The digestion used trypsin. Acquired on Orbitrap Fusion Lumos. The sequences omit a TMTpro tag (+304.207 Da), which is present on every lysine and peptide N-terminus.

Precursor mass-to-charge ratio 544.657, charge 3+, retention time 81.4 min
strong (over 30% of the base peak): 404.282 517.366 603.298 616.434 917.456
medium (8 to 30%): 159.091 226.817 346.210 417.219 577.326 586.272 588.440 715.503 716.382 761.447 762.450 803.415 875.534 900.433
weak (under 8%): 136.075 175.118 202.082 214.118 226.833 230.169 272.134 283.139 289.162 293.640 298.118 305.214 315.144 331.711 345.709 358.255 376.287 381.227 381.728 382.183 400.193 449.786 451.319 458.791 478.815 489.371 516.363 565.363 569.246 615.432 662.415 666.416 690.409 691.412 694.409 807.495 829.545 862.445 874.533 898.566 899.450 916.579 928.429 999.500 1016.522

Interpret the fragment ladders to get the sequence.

The precursor has m/z 544.657 and charge 3+, which gives a neutral mass of 1630.949 Da.

y series read C-terminus first; origin at water plus a proton (19.018):
y1 175.118: +156.100 = R
y2 289.162: +114.044 = N
y3 417.219: +128.057 = Q
y4 603.298: +186.079 = W
y5 716.382: +113.084 = L/I
y6 803.415: +87.033 = S
y7 917.456: +114.041 = N
y8 1016.522: +99.066 = V
Between the last y ion and the whole peptide (MH+): 615.43 = a stretch of undetermined residues

b series | from N-terminus | start H+ (1.007):
b1 404.282: +403.275 = V with the terminal +304.21
b2 517.366: +113.084 = L/I
b3 616.434: +99.068 = V
b4 715.503: +99.069 = V
b5 829.545: +114.042 = N
b6 916.579: +87.034 = S

Calculated mass 1630.948 Da; matched peptide VLVVNSIWQNR. These steps cannot tell L from I.

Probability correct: 99%
Labelled peaks: 175.118 (y1 +R), 289.162 (y2 +N), 417.219 (y3 +Q), 603.298 (y4 +W), 716.382 (y5 +I), 803.415 (y6 +S), 917.456 (y7 +N), 1016.522 (y8 +V), 404.282 (b1 +V), 517.366 (b2 +L), 616.434 (b3 +V), 715.503 (b4 +V), 829.545 (b5 +N), 916.579 (b6 +S), 272.134 (y2-NH3), 400.193 (y3-NH3), 586.272 (y4-NH3), 293.640 (y4-NH3++), 899.450 (y7-H2O), 900.433 (y7-NH3), 999.500 (y8-NH3), 898.566 (b6-H2O), 376.287 (a1), 489.371 (a2), 588.440 (a3), 202.082 (internal NS), 214.118 (internal VN), 315.144 (internal WQ), 159.091 (imm. W), 305.214 (tag ion)